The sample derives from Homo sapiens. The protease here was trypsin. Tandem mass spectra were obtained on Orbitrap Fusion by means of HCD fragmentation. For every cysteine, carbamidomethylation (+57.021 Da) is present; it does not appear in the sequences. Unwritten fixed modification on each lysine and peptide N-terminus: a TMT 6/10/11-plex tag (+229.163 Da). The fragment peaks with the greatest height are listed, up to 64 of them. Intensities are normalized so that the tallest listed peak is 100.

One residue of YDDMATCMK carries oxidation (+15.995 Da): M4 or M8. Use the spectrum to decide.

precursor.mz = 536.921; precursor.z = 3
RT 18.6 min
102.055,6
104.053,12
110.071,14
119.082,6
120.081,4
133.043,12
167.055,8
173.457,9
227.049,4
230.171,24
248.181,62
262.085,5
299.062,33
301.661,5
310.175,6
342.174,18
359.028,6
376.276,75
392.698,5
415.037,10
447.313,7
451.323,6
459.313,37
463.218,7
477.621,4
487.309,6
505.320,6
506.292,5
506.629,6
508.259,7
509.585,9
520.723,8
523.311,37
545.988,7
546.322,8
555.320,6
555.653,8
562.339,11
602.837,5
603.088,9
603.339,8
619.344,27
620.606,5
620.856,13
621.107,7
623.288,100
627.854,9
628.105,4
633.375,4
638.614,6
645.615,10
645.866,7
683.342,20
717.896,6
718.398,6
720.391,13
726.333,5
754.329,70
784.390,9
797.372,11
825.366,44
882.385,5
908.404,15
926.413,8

It is M8, and not M4, that fits y2 at 523.311, b4 at 754.329 and b5 at 825.366. site: M8 | peptide: YDDMATCM(ox)K.

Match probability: 99%
Interpreted peaks: {"y1": 376.276, "y2": 523.311, "y3": 683.342, "y3++": 342.174, "y4": 784.390, "y4++": 392.698, "b2": 508.259, "b3": 623.288, "b4": 754.329, "b5": 825.366, "b6": 926.413, "y2-CH4SO": 459.313, "y3-CH4SO": 619.344, "y3-CH4SO++": 310.175, "y4-CH4SO": 720.391, "b6-H2O": 908.404, "a4": 726.333, "a5": 797.372, "internal-TC": 262.085, "M immonium": 104.053, "C(cam) immonium": 133.043, "intact tag": 230.171}